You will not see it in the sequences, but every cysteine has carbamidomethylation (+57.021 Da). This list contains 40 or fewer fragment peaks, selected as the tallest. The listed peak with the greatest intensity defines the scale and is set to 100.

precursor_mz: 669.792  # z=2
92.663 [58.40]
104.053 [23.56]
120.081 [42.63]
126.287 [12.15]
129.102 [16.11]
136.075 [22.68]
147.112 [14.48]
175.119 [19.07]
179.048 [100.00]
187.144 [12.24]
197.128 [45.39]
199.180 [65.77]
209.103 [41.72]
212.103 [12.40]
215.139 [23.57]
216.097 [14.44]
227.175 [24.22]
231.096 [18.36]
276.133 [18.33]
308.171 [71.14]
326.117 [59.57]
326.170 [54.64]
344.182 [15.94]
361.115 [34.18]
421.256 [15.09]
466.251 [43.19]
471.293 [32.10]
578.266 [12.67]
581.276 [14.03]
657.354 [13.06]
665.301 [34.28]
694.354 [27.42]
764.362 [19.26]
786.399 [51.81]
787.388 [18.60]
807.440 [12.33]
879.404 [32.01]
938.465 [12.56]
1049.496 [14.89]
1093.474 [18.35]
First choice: MNDVDVSGTMNR
Probability correct: 99%
PTMs: none | Calculated monoisotopic mass: 1337.5704 Da | Backbone bonds with an ion: 7 of 11 | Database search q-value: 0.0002 | Source protein: Heat shock 70 kDa protein 4 (HSPA4, P34932) | Position in protein: 292-303 | Organism: Homo sapiens | Peptide ends: one end was not made by the enzyme
Annotation: 104.053 immonium M; 175.119 y1; 361.115 b3; 578.266 y5; 665.301 y6; 764.362 y7; 879.404 y8; 1093.474 y10

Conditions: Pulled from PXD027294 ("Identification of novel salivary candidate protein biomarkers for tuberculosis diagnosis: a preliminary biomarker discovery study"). Taxonomy: Homo sapiens. Recorded for this sample: material: saliva. Protease for the digest: trypsin. Mass spectrometer: Q Exactive. Fragmentation method: HCD.